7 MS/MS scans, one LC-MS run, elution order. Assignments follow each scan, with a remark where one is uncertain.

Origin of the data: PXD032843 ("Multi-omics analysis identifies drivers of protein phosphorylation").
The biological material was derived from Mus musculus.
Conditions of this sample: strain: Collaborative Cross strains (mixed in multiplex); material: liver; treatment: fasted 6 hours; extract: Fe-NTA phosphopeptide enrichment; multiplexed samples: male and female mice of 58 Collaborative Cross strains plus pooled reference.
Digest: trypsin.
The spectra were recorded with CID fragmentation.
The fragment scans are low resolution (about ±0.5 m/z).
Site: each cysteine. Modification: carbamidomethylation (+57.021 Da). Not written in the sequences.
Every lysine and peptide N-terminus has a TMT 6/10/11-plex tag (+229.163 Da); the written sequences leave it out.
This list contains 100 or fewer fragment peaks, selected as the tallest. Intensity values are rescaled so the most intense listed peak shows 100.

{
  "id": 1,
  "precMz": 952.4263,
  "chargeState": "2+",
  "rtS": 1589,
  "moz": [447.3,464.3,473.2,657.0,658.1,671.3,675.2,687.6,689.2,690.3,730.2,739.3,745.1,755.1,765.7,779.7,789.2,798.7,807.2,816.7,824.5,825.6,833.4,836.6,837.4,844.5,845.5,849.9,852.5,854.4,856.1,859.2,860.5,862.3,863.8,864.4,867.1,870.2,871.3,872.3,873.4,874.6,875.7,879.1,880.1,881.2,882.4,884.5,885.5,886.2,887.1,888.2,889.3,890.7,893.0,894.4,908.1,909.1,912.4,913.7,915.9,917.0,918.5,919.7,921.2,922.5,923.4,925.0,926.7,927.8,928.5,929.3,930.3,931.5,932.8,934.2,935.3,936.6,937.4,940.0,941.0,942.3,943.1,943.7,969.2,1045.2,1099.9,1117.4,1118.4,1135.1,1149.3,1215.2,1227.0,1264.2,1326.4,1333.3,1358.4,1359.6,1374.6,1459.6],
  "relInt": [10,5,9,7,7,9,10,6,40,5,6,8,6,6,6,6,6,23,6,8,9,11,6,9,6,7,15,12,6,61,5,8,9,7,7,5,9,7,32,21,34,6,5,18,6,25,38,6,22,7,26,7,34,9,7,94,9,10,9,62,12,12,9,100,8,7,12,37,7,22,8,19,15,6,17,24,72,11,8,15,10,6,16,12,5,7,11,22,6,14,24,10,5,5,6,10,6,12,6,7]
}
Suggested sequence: SRS[+79.9663]DVDMDAAAEATR [almost certain]
Fragment annotation:
m/z 689.2: y7
m/z 935.3: y9
m/z 1149.3: y11
m/z 473.2: b2
m/z 755.1: b4
m/z 854.4: b5
m/z 969.2: b6
m/z 1215.2: b8
m/z 671.3: y7-H2O
m/z 1333.3: y13-H3PO4
m/z 657.0: b4-H3PO4
m/z 871.3: b6-H3PO4
m/z 1117.4: b8-H3PO4
m/z 1459.6: b12-H3PO4
m/z 730.2: b12-H3PO4++
m/z 765.7: b13-H3PO4++
m/z 943.1: parent-H2O++
m/z 690.3: y7 isotope
m/z 872.3: b6-H3PO4 isotope
m/z 1118.4: b8-H3PO4 isotope

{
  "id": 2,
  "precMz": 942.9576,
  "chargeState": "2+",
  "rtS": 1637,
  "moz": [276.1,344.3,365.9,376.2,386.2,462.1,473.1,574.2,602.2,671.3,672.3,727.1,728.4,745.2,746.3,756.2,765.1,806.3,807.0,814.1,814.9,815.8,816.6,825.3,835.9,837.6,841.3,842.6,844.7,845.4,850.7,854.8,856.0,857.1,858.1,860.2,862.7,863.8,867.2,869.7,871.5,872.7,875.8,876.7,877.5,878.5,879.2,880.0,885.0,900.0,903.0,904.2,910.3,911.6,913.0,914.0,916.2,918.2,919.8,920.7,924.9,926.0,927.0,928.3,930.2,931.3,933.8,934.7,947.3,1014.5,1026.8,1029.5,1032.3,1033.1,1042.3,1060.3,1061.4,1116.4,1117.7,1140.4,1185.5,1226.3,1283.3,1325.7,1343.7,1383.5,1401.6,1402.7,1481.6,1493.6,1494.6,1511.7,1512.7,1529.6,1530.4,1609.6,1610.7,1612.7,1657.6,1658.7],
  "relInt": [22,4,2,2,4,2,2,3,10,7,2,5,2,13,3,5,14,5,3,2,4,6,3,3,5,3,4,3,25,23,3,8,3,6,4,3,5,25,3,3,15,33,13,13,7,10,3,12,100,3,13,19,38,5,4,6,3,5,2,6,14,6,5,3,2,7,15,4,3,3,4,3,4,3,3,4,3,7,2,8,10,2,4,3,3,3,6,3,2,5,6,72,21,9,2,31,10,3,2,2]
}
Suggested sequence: RSES[+79.9663]SGNLPSVADTR [about even] or RSESS[+79.9663]GNLPSVADTR [less likely] or RSESSGNLPS[+79.9663]VADTR [less likely]
Fragment annotation under the best match:
m/z 276.1: y2
m/z 462.1: y4
m/z 745.2: y7
m/z 1029.5: y10
m/z 1116.4: y11
m/z 386.2: b1
m/z 473.1: b2
m/z 602.2: b3
m/z 1140.4: b8
m/z 1494.6: b12
m/z 1609.6: b13
m/z 728.4: y7-NH3
m/z 841.3: y8-NH3
m/z 1185.5: y12-H3PO4
m/z 1401.6: y14-H3PO4
m/z 1481.6: y14-H2O
m/z 671.3: b4-H3PO4
m/z 1325.7: b11-H3PO4
m/z 1511.7: b13-H3PO4
m/z 1612.7: b14-H3PO4
m/z 574.2: a3
m/z 933.8: parent-H2O++
m/z 672.3: b4-H3PO4 isotope
m/z 746.3: y7 isotope
m/z 1402.7: y14-H3PO4 isotope
m/z 1512.7: b13-H3PO4 isotope
m/z 1610.7: b13 isotope

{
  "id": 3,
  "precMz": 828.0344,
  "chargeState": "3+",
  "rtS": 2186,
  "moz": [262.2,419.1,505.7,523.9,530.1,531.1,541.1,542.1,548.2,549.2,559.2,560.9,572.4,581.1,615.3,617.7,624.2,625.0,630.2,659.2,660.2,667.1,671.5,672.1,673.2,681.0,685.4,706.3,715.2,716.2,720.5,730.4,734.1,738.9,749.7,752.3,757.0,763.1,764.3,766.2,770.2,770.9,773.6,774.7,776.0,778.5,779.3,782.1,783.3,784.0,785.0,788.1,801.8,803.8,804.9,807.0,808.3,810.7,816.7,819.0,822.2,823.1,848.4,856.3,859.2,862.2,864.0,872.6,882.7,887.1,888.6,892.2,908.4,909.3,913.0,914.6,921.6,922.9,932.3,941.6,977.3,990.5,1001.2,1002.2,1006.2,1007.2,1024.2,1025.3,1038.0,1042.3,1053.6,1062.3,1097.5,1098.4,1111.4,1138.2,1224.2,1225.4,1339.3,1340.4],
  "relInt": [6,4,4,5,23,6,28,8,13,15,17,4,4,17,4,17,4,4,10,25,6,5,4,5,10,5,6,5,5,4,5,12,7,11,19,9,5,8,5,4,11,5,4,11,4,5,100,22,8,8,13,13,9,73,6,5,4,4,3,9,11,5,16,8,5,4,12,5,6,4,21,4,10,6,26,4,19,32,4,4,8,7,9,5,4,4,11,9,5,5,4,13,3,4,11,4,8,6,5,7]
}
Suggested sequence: GNAS[+79.9663]PGAAAHDSISDYGPQDSR [almost certain]
Fragment annotation:
m/z 659.2: y6
m/z 1024.2: y9
m/z 1339.3: y12
m/z 738.9: y13++
m/z 774.7: y14++
m/z 922.9: y18++
m/z 1098.4: y21++
m/z 630.2: b11++
m/z 673.2: b12++
m/z 1111.4: b20++
m/z 541.1: b4-H3PO4
m/z 766.2: b7-H3PO4
m/z 908.4: b9-H3PO4
m/z 581.1: b11-H3PO4++
m/z 624.2: b12-H3PO4++
m/z 782.1: b15-H3PO4++
m/z 1062.3: b20-H3PO4++
m/z 542.1: b4-H3PO4 isotope
m/z 660.2: y6 isotope
m/z 909.3: b9-H3PO4 isotope
m/z 1025.3: y9 isotope

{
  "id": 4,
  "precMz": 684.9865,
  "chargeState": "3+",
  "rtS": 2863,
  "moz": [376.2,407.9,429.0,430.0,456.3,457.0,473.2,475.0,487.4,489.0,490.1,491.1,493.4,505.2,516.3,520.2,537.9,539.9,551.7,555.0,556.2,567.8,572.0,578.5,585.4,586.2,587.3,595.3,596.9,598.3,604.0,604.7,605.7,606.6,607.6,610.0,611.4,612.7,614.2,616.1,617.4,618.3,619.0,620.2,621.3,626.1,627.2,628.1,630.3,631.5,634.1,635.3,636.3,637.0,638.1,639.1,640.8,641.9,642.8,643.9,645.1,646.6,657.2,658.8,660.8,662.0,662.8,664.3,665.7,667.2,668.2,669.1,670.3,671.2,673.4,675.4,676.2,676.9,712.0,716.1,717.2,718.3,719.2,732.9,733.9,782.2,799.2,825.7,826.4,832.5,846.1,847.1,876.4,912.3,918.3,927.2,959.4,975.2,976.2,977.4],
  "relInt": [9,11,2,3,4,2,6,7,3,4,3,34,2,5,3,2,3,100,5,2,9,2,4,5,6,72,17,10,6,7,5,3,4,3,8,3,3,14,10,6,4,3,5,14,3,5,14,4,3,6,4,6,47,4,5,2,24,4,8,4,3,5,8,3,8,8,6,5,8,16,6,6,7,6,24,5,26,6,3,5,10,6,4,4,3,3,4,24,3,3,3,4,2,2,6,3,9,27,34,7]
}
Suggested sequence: GLDDSEEPS[+79.9663]PPEDK [highly likely]
Fragment annotation:
m/z 376.2: y1
m/z 491.1: y2
m/z 620.2: y3
m/z 407.9: y5++
m/z 539.9: y7++
m/z 975.2: b7
m/z 595.3: y8-H2O++
m/z 717.2: y4 or b5
m/z 621.3: y3 isotope

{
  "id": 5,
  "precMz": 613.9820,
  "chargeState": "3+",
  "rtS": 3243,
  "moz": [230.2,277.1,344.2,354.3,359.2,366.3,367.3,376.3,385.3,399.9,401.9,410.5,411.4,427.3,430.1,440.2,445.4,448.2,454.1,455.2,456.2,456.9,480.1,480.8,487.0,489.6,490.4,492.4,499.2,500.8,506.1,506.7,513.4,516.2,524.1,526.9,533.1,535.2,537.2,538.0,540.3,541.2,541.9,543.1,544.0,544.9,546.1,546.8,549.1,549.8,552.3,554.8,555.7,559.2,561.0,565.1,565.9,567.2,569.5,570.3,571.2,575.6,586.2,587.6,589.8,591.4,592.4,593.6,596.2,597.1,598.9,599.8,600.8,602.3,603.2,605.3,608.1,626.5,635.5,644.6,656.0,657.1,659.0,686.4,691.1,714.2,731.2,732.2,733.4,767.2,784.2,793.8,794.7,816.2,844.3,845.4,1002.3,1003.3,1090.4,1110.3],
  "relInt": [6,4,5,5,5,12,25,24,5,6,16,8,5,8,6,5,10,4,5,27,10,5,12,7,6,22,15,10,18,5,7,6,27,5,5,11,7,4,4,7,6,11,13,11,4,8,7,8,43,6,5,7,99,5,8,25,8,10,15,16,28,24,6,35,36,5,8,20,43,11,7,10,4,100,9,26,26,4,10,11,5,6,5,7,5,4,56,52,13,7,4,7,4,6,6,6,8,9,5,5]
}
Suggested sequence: RS[+79.9663]PTSSAIPFQSPR [more likely than not] or RSPTSS[+79.9663]AIPFQSPR [less likely] or RSPT[+79.9663]SSAIPFQSPR [less likely] or RSPTS[+79.9663]SAIPFQSPR [less likely]
Fragment annotation under the best match:
m/z 359.2: y3
m/z 731.2: y6
m/z 366.3: y6++
m/z 596.2: y11++
m/z 644.6: y12++
m/z 376.3: b4++
m/z 499.2: b7++
m/z 555.7: b8++
m/z 635.5: y12-H2O++
m/z 455.2: b2-H3PO4
m/z 535.2: b2-H2O
m/z 552.3: b3-H3PO4
m/z 554.8: b9-H3PO4++
m/z 608.1: parent-H2O+++
m/z 456.2: b2-H3PO4 isotope

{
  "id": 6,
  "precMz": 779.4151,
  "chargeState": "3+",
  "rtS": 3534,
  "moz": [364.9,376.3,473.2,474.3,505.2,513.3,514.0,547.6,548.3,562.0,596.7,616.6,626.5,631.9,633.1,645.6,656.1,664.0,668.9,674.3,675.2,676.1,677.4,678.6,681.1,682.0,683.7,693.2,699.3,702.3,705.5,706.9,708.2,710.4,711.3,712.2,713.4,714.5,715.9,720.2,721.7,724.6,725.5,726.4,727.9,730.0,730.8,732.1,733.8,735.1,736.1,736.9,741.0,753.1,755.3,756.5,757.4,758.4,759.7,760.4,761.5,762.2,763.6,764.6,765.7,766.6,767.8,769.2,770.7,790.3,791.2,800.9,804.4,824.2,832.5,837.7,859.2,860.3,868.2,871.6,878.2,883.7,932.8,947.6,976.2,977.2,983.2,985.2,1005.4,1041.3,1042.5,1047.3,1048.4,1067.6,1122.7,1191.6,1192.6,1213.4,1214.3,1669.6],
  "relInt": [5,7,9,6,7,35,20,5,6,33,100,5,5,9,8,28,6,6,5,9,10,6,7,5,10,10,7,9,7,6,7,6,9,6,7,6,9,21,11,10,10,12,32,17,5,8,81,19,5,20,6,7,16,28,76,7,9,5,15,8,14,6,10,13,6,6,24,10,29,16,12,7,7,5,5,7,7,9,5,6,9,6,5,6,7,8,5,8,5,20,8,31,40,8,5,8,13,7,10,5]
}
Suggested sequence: ETNTDSVAPS[+79.9663]PTVVRPK [highly likely]
Fragment annotation:
m/z 376.3: y1
m/z 473.2: y2
m/z 513.3: y7++
m/z 1192.6: y8
m/z 596.7: y8++
m/z 645.6: y9++
m/z 681.1: y10++
m/z 730.8: y11++
m/z 675.2: b4
m/z 790.3: b5
m/z 1047.3: b8
m/z 755.3: b12++
m/z 710.4: y4-H2O
m/z 1191.6: y9-H3PO4
m/z 631.9: y10-H3PO4++
m/z 860.3: b6-NH3
m/z 1213.4: b10-H3PO4
m/z 883.7: b15-H3PO4++

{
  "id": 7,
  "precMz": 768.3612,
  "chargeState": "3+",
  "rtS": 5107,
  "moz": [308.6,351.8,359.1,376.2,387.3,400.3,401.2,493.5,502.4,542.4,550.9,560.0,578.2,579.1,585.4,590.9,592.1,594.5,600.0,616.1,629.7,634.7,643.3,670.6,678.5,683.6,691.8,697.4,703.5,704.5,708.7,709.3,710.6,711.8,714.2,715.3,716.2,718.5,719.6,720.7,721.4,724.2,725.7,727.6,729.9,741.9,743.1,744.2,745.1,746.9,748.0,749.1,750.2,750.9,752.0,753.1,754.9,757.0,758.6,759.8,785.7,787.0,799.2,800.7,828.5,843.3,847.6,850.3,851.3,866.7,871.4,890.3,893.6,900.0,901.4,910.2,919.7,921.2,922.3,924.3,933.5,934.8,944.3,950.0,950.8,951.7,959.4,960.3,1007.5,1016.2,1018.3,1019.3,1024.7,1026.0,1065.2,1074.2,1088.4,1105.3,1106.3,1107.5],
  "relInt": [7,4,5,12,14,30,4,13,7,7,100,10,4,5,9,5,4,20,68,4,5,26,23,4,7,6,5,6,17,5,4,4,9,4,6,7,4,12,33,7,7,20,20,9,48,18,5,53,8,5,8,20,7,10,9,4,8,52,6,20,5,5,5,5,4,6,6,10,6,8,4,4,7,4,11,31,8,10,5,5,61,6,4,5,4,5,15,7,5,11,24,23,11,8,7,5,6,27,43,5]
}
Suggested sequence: ETRNS[+79.9663]WDSPAFSNDVIR [more likely than not] or ET[+79.9663]RNSWDSPAFSNDVIR [less likely]
Fragment annotation under the best match:
m/z 387.3: y3
m/z 703.5: y6
m/z 850.3: y7
m/z 921.2: y8
m/z 1018.3: y9
m/z 359.1: b1
m/z 600.0: b7++
m/z 727.6: b10++
m/z 901.4: b13++
m/z 400.3: b5-H3PO4++
m/z 493.5: b6-H3PO4++
m/z 550.9: b7-H3PO4++
m/z 594.5: b8-H3PO4++
m/z 718.5: b10-H2O++
m/z 910.2: b14-H3PO4++
m/z 1016.2: b16-H3PO4++
m/z 959.4: b15-H3PO4++ or b14++
m/z 704.5: y6 isotope
m/z 851.3: y7 isotope